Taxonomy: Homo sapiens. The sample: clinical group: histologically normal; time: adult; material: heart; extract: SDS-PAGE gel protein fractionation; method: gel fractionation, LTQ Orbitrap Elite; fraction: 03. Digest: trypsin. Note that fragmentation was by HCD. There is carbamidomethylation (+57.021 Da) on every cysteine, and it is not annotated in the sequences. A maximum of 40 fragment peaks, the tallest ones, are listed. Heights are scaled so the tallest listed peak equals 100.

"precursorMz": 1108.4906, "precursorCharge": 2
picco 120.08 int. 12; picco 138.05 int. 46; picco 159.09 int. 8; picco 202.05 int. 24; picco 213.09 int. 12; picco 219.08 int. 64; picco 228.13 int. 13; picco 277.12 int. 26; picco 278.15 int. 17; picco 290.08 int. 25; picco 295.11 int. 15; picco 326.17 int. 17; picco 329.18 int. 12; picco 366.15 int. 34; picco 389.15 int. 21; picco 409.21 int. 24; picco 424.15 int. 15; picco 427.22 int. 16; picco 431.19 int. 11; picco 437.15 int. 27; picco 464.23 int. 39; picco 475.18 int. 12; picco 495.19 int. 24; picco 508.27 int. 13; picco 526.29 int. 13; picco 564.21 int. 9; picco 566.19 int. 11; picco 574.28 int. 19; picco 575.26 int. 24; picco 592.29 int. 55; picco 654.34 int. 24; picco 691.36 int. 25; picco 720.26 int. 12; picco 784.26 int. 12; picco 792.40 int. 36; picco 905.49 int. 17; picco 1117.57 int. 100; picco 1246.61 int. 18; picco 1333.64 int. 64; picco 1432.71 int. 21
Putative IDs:
- AM(ox)FECEVSEPDITVQWMK, probability 99%
Elemental formula: C96H146N22O32S3 | Theoretical neutral mass: 2214.9636 Da | Share of listed intensity explained: 87% | Protein match: Titin (TTN, Q8WZ42) | Organism: Homo sapiens | Order taken from the database: A1-M2, C5-E6, P10-D11, M17-K18
Assignments:
imm F	120.08
imm W	159.09
internal-PD	213.09
b2	219.08
internal-VQ	228.13
internal-FE	277.12
y2	278.15
internal-EC	290.08
internal-M(ox)F	295.11
internal-PDI	326.17
internal-TVQ	329.18
b3	366.15
internal-CEV	389.15
internal-M(ox)FE	424.15
internal-PDIT	427.22
b4-CH4SO	431.19
internal-FEC	437.15
y3	464.23
b4	495.19
internal-PDITV	526.29
internal-FECE	566.19
y4-H2O	574.28
y4-NH3	575.26
y4	592.29
internal-PDITVQ	654.34
y5	691.36
b6-CH4SO	720.26
b6	784.26
y6	792.40
y7	905.49
y9	1117.57
y10	1246.61
y11	1333.64
y12	1432.71